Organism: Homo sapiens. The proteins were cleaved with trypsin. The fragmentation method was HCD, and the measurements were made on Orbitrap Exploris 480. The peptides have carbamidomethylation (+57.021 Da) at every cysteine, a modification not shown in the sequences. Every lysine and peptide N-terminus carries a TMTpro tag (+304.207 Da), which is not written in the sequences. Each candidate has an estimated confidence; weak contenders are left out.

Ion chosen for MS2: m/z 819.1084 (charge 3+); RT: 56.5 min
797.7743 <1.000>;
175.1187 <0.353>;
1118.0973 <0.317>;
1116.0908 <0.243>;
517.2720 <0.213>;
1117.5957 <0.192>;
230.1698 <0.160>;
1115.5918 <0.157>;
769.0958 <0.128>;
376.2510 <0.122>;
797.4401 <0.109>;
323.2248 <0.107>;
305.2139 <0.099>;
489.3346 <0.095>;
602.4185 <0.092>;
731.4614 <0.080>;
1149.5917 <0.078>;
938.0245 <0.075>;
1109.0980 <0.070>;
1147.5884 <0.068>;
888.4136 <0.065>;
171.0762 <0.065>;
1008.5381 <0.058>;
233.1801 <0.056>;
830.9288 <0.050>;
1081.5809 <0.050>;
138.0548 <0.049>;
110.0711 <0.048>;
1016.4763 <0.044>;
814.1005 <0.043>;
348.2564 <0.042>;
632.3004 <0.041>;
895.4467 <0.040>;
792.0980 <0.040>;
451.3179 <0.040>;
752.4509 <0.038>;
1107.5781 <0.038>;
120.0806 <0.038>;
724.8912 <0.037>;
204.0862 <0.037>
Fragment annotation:
* 175.12 = y1
* 517.27 = y4
* 632.30 = y5
* 888.41 = y7
* 1016.48 = y8
* 724.89 = y9(2+)
* 376.25 = b1
* 489.33 = b2
* 602.42 = b3
* 731.46 = b4
* 348.26 = a1
* 797.77 = parent-CH4SO(3+)
* 305.21 = intact tag
Peptide candidates:
1. ALIEM(ox)EKQQQDQVDR 0.99
Chemical formula: C91[13C]14H177N25[15N]4O35S; Calculated mass: 2454.3034 Da; Backbone bonds with an ion: 10 of 14; Protein: Non-POU domain-containing octamer-binding protein (NONO, Q15233); Location: 273-287; Protein's organism: Homo sapiens; Precursor neutral mass: 2454.303 Da